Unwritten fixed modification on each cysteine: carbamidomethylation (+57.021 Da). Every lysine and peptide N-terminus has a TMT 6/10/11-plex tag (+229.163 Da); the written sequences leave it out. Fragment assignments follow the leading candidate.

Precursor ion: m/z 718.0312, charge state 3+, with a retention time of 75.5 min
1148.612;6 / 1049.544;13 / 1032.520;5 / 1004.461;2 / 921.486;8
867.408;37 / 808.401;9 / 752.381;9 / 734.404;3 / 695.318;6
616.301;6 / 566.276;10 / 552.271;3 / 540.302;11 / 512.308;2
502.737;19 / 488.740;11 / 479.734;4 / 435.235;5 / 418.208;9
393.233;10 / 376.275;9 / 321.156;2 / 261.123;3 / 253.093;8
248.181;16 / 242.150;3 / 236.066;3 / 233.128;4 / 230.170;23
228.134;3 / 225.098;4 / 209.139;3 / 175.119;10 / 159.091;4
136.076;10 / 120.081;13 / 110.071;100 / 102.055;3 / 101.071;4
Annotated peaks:
175.12,y1
435.24,y3
566.28,y4
695.32,y5
808.40,y6
921.49,y7
1049.54,y8
1148.61,y9
393.23,b1
540.30,b2
752.38,b4
867.41,b5
1004.46,b6
502.74,b6++
552.27,b7++
616.30,b8++
321.16,y2-NH3
418.21,y3-NH3
1032.52,y8-NH3
512.31,a2
225.10,int. DH-CO
228.13,int. VQ
233.13,int. PY-CO
242.15,int. QL
253.09,int. DH
261.12,int. PY
101.07,Imm-Q
102.06,Imm-E
110.07,Imm-H
120.08,Imm-F
136.08,Imm-Y
230.17,tag ion
Interpretation: YFPDDHVQLLEMPYR 0.99
PTMs: only the fixed ones | Formula: C97[13C]4H147N22[15N]O27S | Calculated mass: 2151.0662 Da | Error: +2.6 ppm | Matched intensity: 87% | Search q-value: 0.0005 | Observed mass: 2151.072 Da | Order taken from the database: P3-D4, P13-Y14

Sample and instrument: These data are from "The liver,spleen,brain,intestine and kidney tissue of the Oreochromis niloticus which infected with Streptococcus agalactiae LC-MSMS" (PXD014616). This one is from Oreochromis niloticus niloticus. Recorded for this sample: fraction: 10. The protein sample was treated with trypsin for digestion. Fragment spectra were generated by HCD and measured on Q Exactive.